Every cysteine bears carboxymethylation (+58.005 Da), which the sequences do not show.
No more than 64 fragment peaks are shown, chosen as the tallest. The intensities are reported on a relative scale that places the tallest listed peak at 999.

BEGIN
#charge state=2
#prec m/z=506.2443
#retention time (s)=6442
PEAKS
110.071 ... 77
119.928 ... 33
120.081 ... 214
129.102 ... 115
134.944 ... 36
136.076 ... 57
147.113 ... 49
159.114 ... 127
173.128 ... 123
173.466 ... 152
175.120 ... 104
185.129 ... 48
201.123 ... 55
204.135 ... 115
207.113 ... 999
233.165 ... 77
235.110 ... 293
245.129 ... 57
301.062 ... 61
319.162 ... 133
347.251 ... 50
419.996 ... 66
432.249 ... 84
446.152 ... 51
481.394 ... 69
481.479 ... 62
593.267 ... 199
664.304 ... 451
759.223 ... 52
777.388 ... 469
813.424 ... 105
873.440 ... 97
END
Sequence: SFLACLDGK (99%)
Mods: only the fixed ones
Molecular formula: C44H70N10O15S
Monoisotopic mass: 1010.4743 Da
Explained intensity: 68%
Bonds covered: 7 of 8
From protein: A-kinase anchor protein 17A (AKAP17A, Q02040)
Position in protein: 91-99
Protein's organism: Homo sapiens
Peak labels: 120.081: imm(F), 129.102: y1-H2O, 147.113: y1, 185.129: int. LA, 204.135: y2, 207.113: a2, 235.110: b2, 319.162: y3, 432.249: y4, 593.267: y5, 664.304: y6, 777.388: y7

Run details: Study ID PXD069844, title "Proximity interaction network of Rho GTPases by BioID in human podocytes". The sample was sourced from Homo sapiens. Sample conditions: material: immortalized podocytes, streptavidin pulldown; treatment: BioID bait Rac1; genotype: wild type. Digest: trypsin. Mass spectrometer used: Orbitrap Fusion.